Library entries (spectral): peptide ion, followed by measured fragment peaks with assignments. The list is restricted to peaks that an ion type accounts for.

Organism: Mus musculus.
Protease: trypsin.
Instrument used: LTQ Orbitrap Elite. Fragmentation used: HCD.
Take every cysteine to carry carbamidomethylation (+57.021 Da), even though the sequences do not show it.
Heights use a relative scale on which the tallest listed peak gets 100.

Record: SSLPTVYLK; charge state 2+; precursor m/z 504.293
920.5469 ... 1 <y8> / 833.5109 ... 10 <y7> / 720.4288 ... 100 <y6> / 702.4180 ... 3 <y6-18>
623.3763 ... 6 <y5> / 574.3243 ... 5 <internal-PTVYL> / 522.3276 ... 3 <y4> / 461.2397 ... 5 <internal-PTVY>
423.2603 ... 4 <y3> / 417.2611 ... 16 <y7^2> / 408.2538 ... 1 <y7-18^2> / 360.7187 ... 43 <y6^2>
298.1766 ... 2 <internal-SLP> / 288.1552 ... 2 <b3> / 280.1660 ... 2 <internal-SLP-18> / 270.1451 ... 33 <b3-18>
260.1971 ... 3 <y2> / 201.1235 ... 7 <internal-SL> / 199.1081 ... 1 <internal-PT> / 175.0714 ... 12 <b2>
173.1287 ... 2 <internal-SL-28> / 157.0606 ... 3 <b2-18> / 147.1128 ... 3 <y1> / 147.0764 ... 6 <a2>
136.0757 ... 3 <imm(Y)> / 130.0864 ... 1 <y1-17> / 129.1023 ... 4 <y1-18>
Probability: 99%